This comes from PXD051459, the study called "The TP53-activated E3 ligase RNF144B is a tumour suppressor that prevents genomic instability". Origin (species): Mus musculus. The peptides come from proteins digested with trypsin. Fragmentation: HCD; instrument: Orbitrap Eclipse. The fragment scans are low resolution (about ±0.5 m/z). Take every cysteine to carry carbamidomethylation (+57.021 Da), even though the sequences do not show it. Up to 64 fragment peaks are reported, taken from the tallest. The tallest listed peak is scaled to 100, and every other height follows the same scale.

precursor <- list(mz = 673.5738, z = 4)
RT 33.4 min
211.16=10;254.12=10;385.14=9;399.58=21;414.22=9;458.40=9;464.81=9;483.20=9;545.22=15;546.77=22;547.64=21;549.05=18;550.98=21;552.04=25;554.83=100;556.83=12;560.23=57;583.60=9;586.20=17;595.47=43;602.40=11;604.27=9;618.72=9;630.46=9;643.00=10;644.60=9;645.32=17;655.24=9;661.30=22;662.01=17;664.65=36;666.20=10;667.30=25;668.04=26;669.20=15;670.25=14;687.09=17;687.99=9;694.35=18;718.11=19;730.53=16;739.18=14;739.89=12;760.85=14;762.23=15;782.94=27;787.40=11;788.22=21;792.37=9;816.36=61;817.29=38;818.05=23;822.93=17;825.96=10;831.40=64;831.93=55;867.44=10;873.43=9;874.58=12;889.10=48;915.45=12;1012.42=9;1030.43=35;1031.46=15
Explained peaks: 602.40 -> y5, 867.44 -> y7, 782.94 -> y13^2+, 831.40 -> y14^2+, 554.83 -> y14^3+, 889.10 -> y15^2+, 414.22 -> b4, 586.20 -> b6, 816.36 -> b8, 915.45 -> b9, 458.40 -> b9^2+, 1030.43 -> b10, 1012.42 -> b10-H2O, 817.29 -> b8 13C, 1031.46 -> b10 13C
Rank 1: REGAGDTEVDPSEQQPQQHNLSLR (0.90)
Modifications: none | Calculated mass: 2690.2644 Da | Protein: Death-inducer obliterator 1 (Dido1, Q8C9B9) | Location: 37-60 | Neutral mass: 2690.266 Da